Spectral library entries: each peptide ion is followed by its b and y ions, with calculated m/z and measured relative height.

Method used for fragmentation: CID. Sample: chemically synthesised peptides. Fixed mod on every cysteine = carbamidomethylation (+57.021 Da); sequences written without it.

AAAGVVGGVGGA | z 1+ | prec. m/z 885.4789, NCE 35
m=370.2085 h=0.060 "b5"
m=417.2092 h=0.090 "y6"
m=469.2769 h=0.140 "b6"
m=516.2776 h=0.180 "y7"
m=526.2984 h=0.110 "b7"
m=583.3198 h=0.310 "b8"
m=615.3461 h=0.030 "y8"
m=672.3675 h=0.090 "y9"
m=682.3882 h=1.000 "b9"
m=739.4097 h=0.330 "b10"
m=743.4046 h=0.130 "y10"
m=796.4312 h=0.290 "b11"
m=814.4418 h=0.010 "y11"

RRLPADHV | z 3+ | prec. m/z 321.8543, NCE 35
m=118.0863 h=0.060 "y1"
m=157.1084 h=0.040 "b2 2+"
m=255.1452 h=0.020 "y2"
m=269.6346 h=0.020 "y5 2+"
m=297.6954 h=0.010 "b5 2+"
m=355.2088 h=0.360 "b6 2+"
m=404.2272 h=0.120 "y7 2+"
m=423.7383 h=1.000 "b7 2+"
m=426.2935 h=0.020 "b3"
m=538.2620 h=0.010 "y5"

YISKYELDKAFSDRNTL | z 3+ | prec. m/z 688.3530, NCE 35
m=277.1547 h=0.040 "b2"
m=426.7141 h=0.020 "y7 2+"
m=462.2327 h=0.010 "y8 2+"
m=492.2816 h=0.020 "b4"
m=503.2936 h=0.070 "y4"
m=506.7529 h=0.020 "b8 2+"
m=526.2802 h=0.130 "y9 2+"
m=570.8004 h=0.030 "b9 2+"
m=583.7936 h=0.060 "y10 2+"
m=606.3190 h=0.120 "b10 2+"
m=618.3206 h=0.060 "y5"
m=640.3357 h=0.080 "y11 2+"
m=655.3450 h=0.090 "b5"
m=679.8531 h=0.090 "b11 2+"
m=704.8570 h=0.030 "y12 2+"
m=705.3526 h=0.190 "y6"
m=723.3692 h=0.010 "b12 2+"
m=780.8827 h=0.030 "b13 2+"
m=784.3876 h=0.040 "b6"
m=786.3887 h=0.320 "y13 2+"
m=850.4361 h=0.080 "y14 2+"
m=852.4210 h=0.260 "y7"
m=858.9332 h=0.020 "b14 2+"
m=893.9521 h=1.000 "y15 2+"
m=897.4716 h=0.040 "b7"
m=915.9547 h=0.020 "b15 2+"
m=923.4581 h=0.240 "y8"
m=950.4942 h=0.040 "y16 2+"
m=966.4785 h=0.090 "b16 2+"
m=1012.4986 h=0.080 "b8"
m=1051.5531 h=0.030 "y9"
m=1140.5935 h=0.030 "b9"
m=1166.5801 h=0.010 "y10"